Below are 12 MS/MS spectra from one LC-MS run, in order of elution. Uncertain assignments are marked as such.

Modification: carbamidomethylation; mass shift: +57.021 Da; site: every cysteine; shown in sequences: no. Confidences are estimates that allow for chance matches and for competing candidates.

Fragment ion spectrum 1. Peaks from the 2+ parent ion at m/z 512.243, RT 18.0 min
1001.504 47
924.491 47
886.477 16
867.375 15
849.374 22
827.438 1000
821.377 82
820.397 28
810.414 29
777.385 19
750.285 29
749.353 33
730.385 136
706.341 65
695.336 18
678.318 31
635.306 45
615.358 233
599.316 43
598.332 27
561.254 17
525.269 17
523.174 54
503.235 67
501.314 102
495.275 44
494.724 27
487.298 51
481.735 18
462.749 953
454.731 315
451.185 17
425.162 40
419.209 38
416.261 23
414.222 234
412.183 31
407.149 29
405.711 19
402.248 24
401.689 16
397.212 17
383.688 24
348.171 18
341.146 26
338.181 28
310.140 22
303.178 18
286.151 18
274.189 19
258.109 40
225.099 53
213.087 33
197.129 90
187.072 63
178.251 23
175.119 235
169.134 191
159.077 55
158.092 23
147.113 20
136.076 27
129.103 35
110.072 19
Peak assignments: {"y1": 175.119, "y2": 274.189, "y3": 402.248, "y4": 501.314, "y6": 695.336, "y6^2+": 348.171, "y7^2+": 383.688, "y8^2+": 419.209, "y9^2+": 454.731, "b2": 187.072, "b3": 258.109, "b6": 523.174, "b9": 849.374, "y1-NH3": 158.092, "y6-NH3": 678.318, "y7-NH3": 749.353, "y8-NH3": 820.397, "a2": 159.077, "a9": 821.377, "p-H2O^2+": 503.235}
Candidate peptides:
1) DAAAGDVQVR, carrying a sodium ion in place of a proton (+21.982 Da) at an undetermined site [highly likely, 90%]

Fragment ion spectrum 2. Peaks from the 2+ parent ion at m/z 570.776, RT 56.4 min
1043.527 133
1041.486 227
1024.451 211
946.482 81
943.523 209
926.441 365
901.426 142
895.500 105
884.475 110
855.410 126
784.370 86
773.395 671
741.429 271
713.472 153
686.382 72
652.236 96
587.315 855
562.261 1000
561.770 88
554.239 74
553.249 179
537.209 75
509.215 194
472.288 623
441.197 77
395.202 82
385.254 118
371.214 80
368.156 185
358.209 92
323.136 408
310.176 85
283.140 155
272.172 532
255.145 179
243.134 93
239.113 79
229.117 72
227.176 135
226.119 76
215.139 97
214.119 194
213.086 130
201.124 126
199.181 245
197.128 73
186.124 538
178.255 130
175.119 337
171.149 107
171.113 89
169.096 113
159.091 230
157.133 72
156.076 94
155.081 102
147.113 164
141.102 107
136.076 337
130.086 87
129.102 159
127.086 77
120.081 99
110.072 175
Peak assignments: {"y1": 175.119, "y2": 272.172, "y3": 385.254, "y4": 472.288, "y5": 587.315, "y6": 773.395, "b2": 214.119, "b4": 368.156, "b5": 554.239, "y2-NH3": 255.145, "y9-NH3": 1024.451, "b5-NH3": 537.209, "b6-NH3": 652.236, "a2": 186.124, "p-H2O^2+": 561.770, "p-NH3^2+": 562.261, "int(SL)": 201.124, "Imm-W": 159.091}
Candidate peptides:
1) VNGN[Ammonia-loss]WDSLPR [more likely than not, 70%]
2) anything else [less likely, 30%]

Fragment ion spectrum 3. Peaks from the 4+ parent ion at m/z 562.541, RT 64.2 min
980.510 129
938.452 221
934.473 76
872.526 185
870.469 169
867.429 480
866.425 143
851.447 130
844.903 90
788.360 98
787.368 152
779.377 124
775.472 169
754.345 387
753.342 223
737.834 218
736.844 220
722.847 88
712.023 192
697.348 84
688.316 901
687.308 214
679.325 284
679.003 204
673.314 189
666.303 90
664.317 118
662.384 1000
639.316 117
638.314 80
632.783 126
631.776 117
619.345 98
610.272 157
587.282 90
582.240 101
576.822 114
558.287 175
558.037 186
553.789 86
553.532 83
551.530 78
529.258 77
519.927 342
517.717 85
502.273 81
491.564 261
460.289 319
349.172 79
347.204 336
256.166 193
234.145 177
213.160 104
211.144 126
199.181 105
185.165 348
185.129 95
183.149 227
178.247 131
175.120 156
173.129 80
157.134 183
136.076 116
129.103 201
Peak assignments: {"y1": 175.120, "y3": 347.204, "y4": 460.289, "y6": 662.384, "y7": 775.472, "y8": 872.526, "y18^3+": 679.003, "y19^3+": 712.023, "b2": 213.160, "b12^2+": 688.316, "b13^2+": 736.844, "a2": 185.165, "p-H2O^4+": 558.037, "p-NH3^4+": 558.287, "Imm-Y": 136.076}
Candidate peptides:
1) IVEGTQSMTVYKPITTLATR + a calcium ion in place of two protons (+37.947 Da) (site open) [about even, 40%]
2) anything else [about even, 60%]

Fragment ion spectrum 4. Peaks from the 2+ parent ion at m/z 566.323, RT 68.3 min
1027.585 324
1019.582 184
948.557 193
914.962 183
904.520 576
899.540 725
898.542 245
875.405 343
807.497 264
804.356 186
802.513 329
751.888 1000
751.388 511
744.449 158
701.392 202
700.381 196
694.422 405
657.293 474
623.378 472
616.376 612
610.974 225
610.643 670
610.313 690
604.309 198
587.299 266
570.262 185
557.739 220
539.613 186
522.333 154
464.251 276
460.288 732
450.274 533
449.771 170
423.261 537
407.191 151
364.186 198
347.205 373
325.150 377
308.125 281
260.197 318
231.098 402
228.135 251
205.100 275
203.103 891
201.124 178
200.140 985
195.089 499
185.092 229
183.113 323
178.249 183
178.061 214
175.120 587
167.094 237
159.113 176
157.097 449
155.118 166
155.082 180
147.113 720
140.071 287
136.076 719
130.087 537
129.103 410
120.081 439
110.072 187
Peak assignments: {"y1": 147.113, "y2": 260.197, "y3": 423.261, "y4": 522.333, "y5": 623.378, "y6": 694.422, "y7": 807.497, "y8": 904.520, "b2": 228.135, "b3": 325.150, "b6": 610.313, "y1-H2O": 129.103, "y1-NH3": 130.087, "b3-NH3": 308.125, "a2": 200.140, "int(TVY)": 364.186, "Imm-Y": 136.076}
Candidate peptides:
1) NLN[Ammonia-loss]LATVYIK [more likely than not, 75%]
2) anything else [less likely, 25%]

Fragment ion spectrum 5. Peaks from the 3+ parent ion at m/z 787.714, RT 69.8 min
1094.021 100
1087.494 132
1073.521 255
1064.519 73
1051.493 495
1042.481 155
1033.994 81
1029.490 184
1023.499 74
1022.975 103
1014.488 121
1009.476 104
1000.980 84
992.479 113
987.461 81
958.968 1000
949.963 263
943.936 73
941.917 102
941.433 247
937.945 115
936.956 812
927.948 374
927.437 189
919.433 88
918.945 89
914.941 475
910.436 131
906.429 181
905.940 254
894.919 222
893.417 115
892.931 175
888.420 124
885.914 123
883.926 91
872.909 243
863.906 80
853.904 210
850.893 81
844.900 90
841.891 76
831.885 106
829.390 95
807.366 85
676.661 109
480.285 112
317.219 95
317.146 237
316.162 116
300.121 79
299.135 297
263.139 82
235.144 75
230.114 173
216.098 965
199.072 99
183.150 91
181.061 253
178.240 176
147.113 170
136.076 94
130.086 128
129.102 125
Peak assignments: {"y1": 147.113, "y3": 317.219, "y4": 480.285, "y16^2+": 853.904, "y17^2+": 910.436, "y18^2+": 958.968, "y20^2+": 1073.521, "b2": 216.098, "b3": 317.146, "y1-H2O": 129.102, "y1-NH3": 130.086, "y16-H2O^2+": 844.900, "y18-H2O^2+": 949.963, "y19-NH3^2+": 1014.488, "y20-H2O^2+": 1064.519, "b2-NH3": 199.072, "b3-H2O": 299.135, "b3-NH3": 300.121, "Imm-Y": 136.076}
Candidate peptides:
1) SQTQPLGSTTLTVGNTQEYGLK and a calcium ion in place of two protons (+37.947 Da), position not fixed by the fragments [about even, 40%]
2) anything else [about even, 60%]

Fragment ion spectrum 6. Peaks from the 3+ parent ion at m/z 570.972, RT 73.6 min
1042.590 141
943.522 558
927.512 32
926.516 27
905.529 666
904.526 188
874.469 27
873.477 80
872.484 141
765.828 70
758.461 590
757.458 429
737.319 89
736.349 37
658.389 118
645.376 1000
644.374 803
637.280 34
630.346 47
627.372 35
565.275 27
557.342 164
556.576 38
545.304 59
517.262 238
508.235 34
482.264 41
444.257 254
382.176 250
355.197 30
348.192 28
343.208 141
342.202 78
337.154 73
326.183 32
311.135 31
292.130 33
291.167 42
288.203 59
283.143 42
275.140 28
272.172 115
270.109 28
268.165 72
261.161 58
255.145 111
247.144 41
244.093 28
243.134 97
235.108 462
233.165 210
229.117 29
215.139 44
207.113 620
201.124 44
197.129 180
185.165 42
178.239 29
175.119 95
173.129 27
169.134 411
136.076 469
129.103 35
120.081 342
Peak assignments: {"y3": 291.167, "y5": 517.262, "y6": 630.346, "b2": 243.134, "b3": 342.202, "y1-H2O": 129.103, "a2": 215.139}
Candidate peptides:
1) IEVIGPDIDQIPEGSK at M+1 [about even, 55%]
2) anything else [about even, 45%]

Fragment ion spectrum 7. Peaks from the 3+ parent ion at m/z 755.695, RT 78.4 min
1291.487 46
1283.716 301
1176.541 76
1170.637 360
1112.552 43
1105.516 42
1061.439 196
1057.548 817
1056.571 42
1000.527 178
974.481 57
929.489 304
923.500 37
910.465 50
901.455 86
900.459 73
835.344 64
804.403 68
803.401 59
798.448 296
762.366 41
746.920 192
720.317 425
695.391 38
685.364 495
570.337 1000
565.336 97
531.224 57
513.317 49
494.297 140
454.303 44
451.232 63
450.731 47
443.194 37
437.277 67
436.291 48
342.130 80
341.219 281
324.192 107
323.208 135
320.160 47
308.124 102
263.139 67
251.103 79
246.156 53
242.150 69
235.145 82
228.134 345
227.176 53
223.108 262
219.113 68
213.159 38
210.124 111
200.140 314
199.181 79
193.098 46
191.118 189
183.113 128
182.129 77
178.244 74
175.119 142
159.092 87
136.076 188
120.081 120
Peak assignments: {"y8": 901.455, "y8^2+": 451.232, "y10": 1105.516, "y11": 1176.541, "b2": 251.103, "b3": 308.124, "y11-CH4SO": 1112.552, "a2": 223.108, "Imm-Y": 136.076}
Candidate peptides:
1) SYGYVYVASVAM[Oxidation]GASHSQLMK [about even, 45%]
2) SYGYVYVASVAMGASHSQLM[Oxidation]K [less likely, 10%]
3) anything else [about even, 45%]
The site of the modification is ambiguous.

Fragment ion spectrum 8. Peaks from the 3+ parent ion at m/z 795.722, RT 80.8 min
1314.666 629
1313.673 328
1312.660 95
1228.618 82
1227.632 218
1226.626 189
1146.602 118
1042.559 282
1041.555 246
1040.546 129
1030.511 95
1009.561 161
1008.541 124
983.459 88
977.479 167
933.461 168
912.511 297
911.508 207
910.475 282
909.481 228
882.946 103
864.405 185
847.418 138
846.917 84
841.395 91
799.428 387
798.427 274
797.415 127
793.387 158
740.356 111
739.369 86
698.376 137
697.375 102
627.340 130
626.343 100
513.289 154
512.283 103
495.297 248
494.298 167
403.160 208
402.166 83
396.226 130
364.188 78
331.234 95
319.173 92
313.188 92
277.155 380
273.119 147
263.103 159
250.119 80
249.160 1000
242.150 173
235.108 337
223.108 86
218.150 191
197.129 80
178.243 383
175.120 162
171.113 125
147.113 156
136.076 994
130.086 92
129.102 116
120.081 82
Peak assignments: {"y1": 175.120, "y6": 740.356, "y8": 910.475, "y10": 1146.602, "y16^2+": 847.418, "y17^2+": 882.946, "y18^2+": 933.461, "b2": 263.103, "b4-H2O": 403.160, "a2": 235.108, "int(ISY)": 364.188, "Imm-F": 120.081, "Imm-Y": 136.076}
Candidate peptides:
1) DFGTVTAGSSNTTHVGISYN[Deamidated]SLR [about even, 50%]
2) DFGTVTAGSSN[Deamidated]TTHVGISYNSLR [less likely, 20%]
3) anything else [less likely, 30%]
The site of the modification is ambiguous.

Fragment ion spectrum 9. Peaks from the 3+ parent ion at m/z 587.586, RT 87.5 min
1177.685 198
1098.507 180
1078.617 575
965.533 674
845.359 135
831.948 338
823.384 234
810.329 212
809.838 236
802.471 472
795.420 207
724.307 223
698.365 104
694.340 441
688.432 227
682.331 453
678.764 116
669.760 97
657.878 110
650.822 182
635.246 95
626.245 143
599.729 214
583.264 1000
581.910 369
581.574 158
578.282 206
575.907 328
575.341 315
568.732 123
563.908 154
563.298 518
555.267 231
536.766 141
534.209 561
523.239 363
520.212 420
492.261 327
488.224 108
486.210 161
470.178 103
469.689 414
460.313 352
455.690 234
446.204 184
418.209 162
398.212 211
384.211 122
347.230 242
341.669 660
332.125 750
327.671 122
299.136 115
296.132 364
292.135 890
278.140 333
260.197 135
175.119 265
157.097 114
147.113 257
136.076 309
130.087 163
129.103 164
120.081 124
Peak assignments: {"y1": 175.119, "y4": 492.261, "y5": 563.298, "y6": 694.340, "y7": 823.384, "y9": 1098.507, "y10^2+": 626.245, "y12^2+": 724.307, "y14^2+": 809.838, "y15^2+": 845.359, "y15^3+": 563.908, "p-NH3^3+": 581.910, "Imm-F": 120.081}
Candidate peptides:
1) AAGNPVDFQEMASVMR + a calcium ion in place of two protons (+37.947 Da) (site open) [highly likely, 90%]

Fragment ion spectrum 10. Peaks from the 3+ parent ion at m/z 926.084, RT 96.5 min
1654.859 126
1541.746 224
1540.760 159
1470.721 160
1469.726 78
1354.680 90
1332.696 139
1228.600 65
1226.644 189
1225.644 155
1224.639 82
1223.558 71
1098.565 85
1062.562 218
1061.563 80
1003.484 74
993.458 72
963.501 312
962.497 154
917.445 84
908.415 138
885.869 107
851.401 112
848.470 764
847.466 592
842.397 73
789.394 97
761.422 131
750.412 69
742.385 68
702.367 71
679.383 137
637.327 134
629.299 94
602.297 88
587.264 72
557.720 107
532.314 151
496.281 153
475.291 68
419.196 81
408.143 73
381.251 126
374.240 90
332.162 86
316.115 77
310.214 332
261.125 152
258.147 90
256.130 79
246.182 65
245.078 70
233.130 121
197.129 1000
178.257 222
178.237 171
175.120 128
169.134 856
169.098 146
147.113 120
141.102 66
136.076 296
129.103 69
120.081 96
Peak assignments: {"y1": 147.113, "y6": 761.422, "y10^2+": 629.299, "y16^2+": 908.415, "y18^2+": 993.458, "b2": 261.125, "b3": 332.162, "b4": 419.196, "y1-H2O": 129.103, "y2-NH3": 258.147, "b5-H2O": 587.264, "a2": 233.130, "Imm-F": 120.081, "Imm-Y": 136.076}
Candidate peptides:
1) YPASWADAVDEAAATVTEEPEFIQK with a calcium ion in place of two protons (+37.947 Da); the site is not settled [about even, 40%]
2) anything else [about even, 60%]

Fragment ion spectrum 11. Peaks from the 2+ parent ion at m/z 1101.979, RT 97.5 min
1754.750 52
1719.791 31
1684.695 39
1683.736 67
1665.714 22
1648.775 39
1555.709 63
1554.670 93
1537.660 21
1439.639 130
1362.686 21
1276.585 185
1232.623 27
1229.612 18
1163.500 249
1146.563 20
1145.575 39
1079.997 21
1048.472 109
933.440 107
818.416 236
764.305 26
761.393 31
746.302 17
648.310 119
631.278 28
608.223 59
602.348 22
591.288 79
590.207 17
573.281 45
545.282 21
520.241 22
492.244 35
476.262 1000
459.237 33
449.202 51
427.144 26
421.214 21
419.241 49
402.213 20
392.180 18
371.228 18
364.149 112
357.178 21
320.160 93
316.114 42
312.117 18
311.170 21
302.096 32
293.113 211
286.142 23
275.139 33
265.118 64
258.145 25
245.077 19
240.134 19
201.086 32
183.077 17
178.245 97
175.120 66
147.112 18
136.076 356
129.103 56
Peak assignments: {"y1": 175.120, "y3": 419.241, "y4": 476.262, "y5": 591.288, "y6": 648.310, "y7": 761.393, "y8": 818.416, "y9": 933.440, "y10": 1048.472, "y11": 1163.500, "y12": 1276.585, "y13": 1439.639, "y14": 1554.670, "y16": 1754.750, "b3": 320.160, "b4": 449.202, "b5": 520.241, "b7": 764.305, "y3-NH3": 402.213, "y4-NH3": 459.237, "y15-H2O": 1665.714, "b6-H2O": 631.278, "b7-H2O": 746.302, "a2": 129.103, "a5": 492.244, "int(EA-H2O)": 183.077, "int(EA)": 201.086, "int(ED)": 245.077, "int(YE-CO)": 265.118, "int(DGL)": 286.142, "int(YE)": 293.113, "int(AED)": 316.114, "int(YEA)": 364.149, "int(VYE)": 392.180, "Imm-Y": 136.076}
Candidate peptides:
1) GVYEAEDYIDDDGLGN[Deamidated]GPFR [almost certain, 99%]
Molecular formula: C96H135N23O37

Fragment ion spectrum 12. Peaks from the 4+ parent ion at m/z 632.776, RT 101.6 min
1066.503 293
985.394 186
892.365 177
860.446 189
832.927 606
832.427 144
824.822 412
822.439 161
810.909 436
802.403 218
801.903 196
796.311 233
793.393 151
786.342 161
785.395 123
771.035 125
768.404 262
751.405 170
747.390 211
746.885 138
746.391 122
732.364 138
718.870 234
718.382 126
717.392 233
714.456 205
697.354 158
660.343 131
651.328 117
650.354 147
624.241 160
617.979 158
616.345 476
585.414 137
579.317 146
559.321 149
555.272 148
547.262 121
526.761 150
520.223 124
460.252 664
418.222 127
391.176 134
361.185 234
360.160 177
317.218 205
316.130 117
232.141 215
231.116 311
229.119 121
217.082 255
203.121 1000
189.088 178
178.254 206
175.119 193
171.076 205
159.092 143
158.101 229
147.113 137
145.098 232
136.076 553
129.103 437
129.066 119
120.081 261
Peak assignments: {"y1": 175.119, "y2": 232.141, "y3": 361.185, "y4": 460.252, "y5": 559.321, "y6": 616.345, "y7": 717.392, "y10^2+": 526.761, "b14^2+": 796.311, "b15^2+": 824.822, "b18^2+": 985.394, "a2": 145.098, "Imm-F": 120.081, "Imm-Y": 136.076}
Candidate peptides:
1) TAMSHGYEMIGFLDGYTGVVEGR with a calcium ion in place of two protons (+37.947 Da); the site is not settled [about even, 40%]
2) anything else [about even, 60%]

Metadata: Sample source (organism): Moorella thermoacetica ATCC 39073. Experimental condition: strain: ATCC 39073. Protease: trypsin. Instrument: Orbitrap Fusion Lumos, HCD.